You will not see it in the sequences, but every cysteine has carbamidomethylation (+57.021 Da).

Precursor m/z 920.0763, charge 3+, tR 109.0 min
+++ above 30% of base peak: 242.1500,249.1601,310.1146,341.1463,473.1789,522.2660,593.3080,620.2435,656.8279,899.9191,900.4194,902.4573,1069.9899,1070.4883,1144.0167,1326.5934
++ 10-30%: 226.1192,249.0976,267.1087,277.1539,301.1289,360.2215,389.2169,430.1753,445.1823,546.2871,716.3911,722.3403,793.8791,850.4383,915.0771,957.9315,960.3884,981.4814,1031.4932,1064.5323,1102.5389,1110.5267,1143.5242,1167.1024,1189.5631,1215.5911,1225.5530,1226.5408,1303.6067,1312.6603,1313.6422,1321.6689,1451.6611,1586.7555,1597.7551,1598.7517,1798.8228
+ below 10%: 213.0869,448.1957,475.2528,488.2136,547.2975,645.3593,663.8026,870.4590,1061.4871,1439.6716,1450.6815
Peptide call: [+43.0058]-EHYFPQDPDFITDEMKEAPSYR
How sure: favoured, 80%
Measured neutral mass: 2757.207 Da
Peaks accounted for: 310.11: b2; 473.18: b3; 1070.49: y18 2+ M+1; 900.42: y15 2+ M+1; 1144.02: y19 2+ M+1; 1069.99: y18 2+; 620.24: b4; 899.92: y15 2+; 341.15: internal PQD; 1326.59: y11; 593.31: y5; 522.27: y4; 722.34: y6; 1143.52: y19 2+; 445.18: a3; 1110.53: y9; 1798.82: y15; 981.48: y8; 1225.55: y10; 850.44: y7; 960.39: b7; 226.12: internal PQ; 301.13: internal HY; 1586.76: y13; 793.88: y13 2+; 448.20: internal HYF; 488.21: internal FPQD; 663.80: y11 2+; 213.09: internal DP; 1439.67: y12; 1061.49: y18-NH3 2+

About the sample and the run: Sample: Nematostella vectensis. The protein sample was treated with trypsin for digestion. The measurements used Q Exactive as the mass spectrometer and HCD for fragmentation.